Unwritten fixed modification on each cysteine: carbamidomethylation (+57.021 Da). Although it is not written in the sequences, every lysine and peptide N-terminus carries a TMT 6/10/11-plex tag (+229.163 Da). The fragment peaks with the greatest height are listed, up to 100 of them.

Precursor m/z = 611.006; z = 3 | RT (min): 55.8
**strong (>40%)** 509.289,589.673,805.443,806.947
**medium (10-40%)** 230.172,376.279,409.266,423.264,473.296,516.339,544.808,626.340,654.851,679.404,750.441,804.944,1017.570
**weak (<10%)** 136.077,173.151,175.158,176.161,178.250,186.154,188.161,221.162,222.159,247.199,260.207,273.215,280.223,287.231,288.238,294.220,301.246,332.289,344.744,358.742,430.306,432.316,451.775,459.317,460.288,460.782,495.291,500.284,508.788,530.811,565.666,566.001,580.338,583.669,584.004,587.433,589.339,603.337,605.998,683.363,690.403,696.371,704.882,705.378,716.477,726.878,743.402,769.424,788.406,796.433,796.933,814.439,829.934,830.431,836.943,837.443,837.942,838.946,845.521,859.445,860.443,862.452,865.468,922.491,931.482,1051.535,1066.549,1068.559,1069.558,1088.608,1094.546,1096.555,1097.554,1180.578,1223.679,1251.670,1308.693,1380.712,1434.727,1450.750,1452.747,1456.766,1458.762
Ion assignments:
y1 +K	376.279
y3 +GM(ox)	580.338
y4 +Y	743.402
y5 +A	814.439
b1 +K	587.433
b1^2	294.220
b2 +E	716.477
b2^2	358.742
b3 +E	845.521
b3^2	423.264
b4^2 +G	451.775
b5 +D	1017.570
b5^2	509.289
b6 +A	1088.608
b6^2	544.808
b7 +Y	1251.670
b7^2	626.340
b8 +G	1308.693
b8^2	654.851
y2-CH4SO	459.317
y3-CH4SO	516.339
y4-CH4SO	679.404
y5-CH4SO	750.441
y6-CH4SO	865.468
y7-CH4SO	922.491
y8-CH4SO	1051.535
y9-CH4SO	1180.578
b5-H2O^2	500.284
a7	1223.679
precursor-CH4SO^3	589.673
Y immonium	136.077
tag ion	230.172
Leading candidate: KEEGDAYGM(ox)K [0.99]
Modifications: oxidation on M9
Monoisotopic mass: 1829.9802 Da
Matched intensity: 58%
Protein match: Peptidoglycan-binding LysM (Dhaf_2242, B8FSR2)
Residues whose order the peaks leave open: none

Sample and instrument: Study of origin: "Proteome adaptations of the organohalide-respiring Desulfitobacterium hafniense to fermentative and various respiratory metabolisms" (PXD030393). The sample analysed here came from Desulfitobacterium hafniense DCB-2. Experimental condition: strain: DCB-2; material: cells; extract: OFF-Gel peptide fraction; fraction: 02. Digestion was done with trypsin. Acquisition details: instrument Orbitrap Fusion Lumos, fragmentation HCD.